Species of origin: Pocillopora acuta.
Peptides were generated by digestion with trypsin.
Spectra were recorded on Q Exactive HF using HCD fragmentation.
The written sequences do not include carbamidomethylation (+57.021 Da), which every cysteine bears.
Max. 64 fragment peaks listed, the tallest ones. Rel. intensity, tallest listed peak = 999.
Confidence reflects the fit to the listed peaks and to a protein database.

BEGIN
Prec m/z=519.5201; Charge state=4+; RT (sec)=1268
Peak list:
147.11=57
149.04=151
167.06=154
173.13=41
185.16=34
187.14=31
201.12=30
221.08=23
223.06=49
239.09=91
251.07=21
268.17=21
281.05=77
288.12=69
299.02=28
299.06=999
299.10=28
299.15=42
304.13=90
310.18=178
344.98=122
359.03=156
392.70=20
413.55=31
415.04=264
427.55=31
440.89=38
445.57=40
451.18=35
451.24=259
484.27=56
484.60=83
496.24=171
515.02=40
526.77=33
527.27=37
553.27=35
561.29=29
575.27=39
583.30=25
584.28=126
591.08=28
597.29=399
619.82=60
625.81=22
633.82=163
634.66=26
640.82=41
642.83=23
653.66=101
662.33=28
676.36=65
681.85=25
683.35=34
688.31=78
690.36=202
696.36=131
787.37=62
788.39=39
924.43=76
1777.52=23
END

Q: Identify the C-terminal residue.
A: The residue is lysine (K).

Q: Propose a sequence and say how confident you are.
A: CLREEVHKDVLVTGEYK
Confidence: 99%

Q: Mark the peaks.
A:
  147.11 y_1
  288.12 TGE internal
  299.15 y_5++
  310.18 y_2
  451.18 TGEY internal
  451.24 y_15++++
  496.24 y_4
  515.02 prec-H2O++++
  526.77 b_8++
  527.27 b_13+++
  575.27 b_9-H2O++
  584.28 b_9++
  597.29 y_5
  633.82 b_10++
  681.85 b_11-NH3++
  688.31 b_5
  690.36 b_11++
  696.36 y_6
  787.37 b_6
  924.43 b_7